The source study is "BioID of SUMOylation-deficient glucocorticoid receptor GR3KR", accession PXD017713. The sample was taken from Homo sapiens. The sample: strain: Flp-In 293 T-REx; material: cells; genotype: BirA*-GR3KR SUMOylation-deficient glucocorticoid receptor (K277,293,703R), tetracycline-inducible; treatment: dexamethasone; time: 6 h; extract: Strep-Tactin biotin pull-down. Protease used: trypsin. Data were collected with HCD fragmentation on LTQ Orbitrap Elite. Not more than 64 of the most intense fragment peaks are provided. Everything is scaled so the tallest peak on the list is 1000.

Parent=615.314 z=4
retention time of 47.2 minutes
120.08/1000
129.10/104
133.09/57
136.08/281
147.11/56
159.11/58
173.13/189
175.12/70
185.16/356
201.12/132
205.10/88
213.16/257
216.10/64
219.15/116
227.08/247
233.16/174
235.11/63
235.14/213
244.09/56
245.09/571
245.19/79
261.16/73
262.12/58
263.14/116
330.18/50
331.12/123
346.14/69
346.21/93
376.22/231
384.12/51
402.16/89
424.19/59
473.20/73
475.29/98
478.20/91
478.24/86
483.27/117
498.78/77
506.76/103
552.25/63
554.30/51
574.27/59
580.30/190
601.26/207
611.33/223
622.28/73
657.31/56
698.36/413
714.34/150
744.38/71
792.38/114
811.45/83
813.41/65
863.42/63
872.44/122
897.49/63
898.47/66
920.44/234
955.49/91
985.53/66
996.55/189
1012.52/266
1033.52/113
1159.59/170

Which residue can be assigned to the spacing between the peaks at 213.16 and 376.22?
A difference of 163.06 is observed; it matches tyrosine (Y), residue mass 163.06.

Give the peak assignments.
147.11 is y1+ +K | 346.21 is y3+ +AQ | 483.27 is y4+ +H | 554.30 is y5+ +A | 611.33 is y6+ +G | 698.36 is y7+ +S | 811.45 is y8+ +L | 898.47 is y9+ +S | 955.49 is y10+ +G | 1012.52 is y11+ +G | 506.76 is y11++ | 1159.59 is y12+ +F | 580.30 is y12++ | 213.16 is b2+ +LV | 376.22 is b3+ +Y | 475.29 is b4+ +V | 129.10 is y1-H2O+ | 185.16 is a2+ | 173.13 is int TV-CO | 201.12 is int TV | 205.10 is int FG | 216.10 is int SQ | 235.11 is int FS | 235.14 is int VY-CO | 244.09 is int QD | 262.12 is int FGG | 263.14 is int VY | 331.12 is int SQD | 478.20 is int FSQD | 120.08 is immonium F | 136.08 is immonium Y

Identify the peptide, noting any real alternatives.
  LVYVFSQDFTVFGGSLSGAHAQK (99%)

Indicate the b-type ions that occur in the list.
b2, b3 and b4.